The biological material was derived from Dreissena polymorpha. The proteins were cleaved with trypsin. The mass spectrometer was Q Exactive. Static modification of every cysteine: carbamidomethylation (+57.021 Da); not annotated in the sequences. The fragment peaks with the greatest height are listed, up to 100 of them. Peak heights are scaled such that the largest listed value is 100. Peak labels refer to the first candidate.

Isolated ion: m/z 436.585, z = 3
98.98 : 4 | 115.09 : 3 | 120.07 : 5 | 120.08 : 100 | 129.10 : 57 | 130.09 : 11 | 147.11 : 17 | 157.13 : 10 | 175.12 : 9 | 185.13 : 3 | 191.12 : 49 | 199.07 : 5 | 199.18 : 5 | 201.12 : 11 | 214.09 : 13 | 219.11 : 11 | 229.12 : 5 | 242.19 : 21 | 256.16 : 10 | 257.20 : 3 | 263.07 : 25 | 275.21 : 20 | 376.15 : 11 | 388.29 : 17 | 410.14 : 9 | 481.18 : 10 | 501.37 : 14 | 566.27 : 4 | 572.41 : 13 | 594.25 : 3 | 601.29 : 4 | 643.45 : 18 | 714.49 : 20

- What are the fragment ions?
  147.11: y1 +K; 275.21: y2 +K; 388.29: y3 +L; 501.37: y4 +I; 572.41: y5 +A; 643.45: y6 +A; 714.49: y7 +A; 219.11: b2 +AF; 481.18: b4 +M[+15.9949]D; 594.25: b5 +L; 129.10: y1-H2O; 130.09: y1-NH3; 257.20: y2-H2O; 601.29: b6-CH4SO; 191.12: a2; 566.27: a5; 157.13: LA-CO internal; 185.13: LA internal; 201.12: DL-CO internal; 229.12: DL internal; 242.19: LK internal; 256.16: LAA internal; 263.07: M[+15.9949]D internal; 376.15: M[+15.9949]DL internal; 410.14: FM[+15.9949]D internal; 120.08: immonium F

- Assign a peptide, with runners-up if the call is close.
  {"AFM[+15.9949]DLAAAILKK": "confident"}

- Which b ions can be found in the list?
  b2, b4 and b5.

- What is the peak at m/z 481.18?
  The peak at m/z 481.18 is b4: the first 4 residues (AFMD), charge 1+.

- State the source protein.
  Ras-related protein Rab-10 (DPMN_082337, A0A9D4BHC5), residues 162 to 173.

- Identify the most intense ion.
  The peak at m/z 120.08 belongs to immonium F, i.e. the immonium ion of phenylalanine.